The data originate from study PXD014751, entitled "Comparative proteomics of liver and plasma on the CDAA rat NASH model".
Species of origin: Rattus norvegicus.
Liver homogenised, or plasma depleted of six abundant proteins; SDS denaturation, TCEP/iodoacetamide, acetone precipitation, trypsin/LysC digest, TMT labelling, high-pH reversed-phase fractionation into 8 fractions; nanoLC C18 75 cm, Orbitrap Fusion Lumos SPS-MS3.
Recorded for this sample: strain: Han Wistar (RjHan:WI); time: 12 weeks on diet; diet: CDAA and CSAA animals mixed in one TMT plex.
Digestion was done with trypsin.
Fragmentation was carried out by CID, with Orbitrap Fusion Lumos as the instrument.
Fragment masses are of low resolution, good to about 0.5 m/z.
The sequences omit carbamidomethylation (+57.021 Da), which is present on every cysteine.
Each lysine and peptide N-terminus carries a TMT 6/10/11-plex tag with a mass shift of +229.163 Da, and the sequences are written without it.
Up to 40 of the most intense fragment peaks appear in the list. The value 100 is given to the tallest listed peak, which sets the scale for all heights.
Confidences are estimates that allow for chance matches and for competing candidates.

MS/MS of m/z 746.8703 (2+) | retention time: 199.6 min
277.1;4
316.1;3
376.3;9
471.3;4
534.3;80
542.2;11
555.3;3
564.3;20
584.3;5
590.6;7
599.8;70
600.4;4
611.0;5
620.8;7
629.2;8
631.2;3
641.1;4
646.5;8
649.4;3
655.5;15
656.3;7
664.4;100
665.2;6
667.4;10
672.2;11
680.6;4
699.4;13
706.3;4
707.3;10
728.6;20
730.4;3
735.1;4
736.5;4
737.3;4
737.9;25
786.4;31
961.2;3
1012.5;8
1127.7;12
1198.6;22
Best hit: LQLDSPEDAEF
Match probability: 0.99
Mods: only the fixed ones
Molecular formula: C63[13C]4H102N13[15N]O24
Intensity explained: 23%
Bonds covered: 7 of 10
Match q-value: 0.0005
Protein's organism: Rattus norvegicus
Observed mass: 1491.726 Da
Termini: one end was not made by the enzyme
Annotation:
* 277.1 = y2-18
* 471.3 = b2
* 584.3 = b3
* 699.4 = b4
* 707.3 = y6
* 737.9 = precursor-18^2+
* 786.4 = b5
* 1012.5 = b7
* 1127.7 = b8
* 1198.6 = b9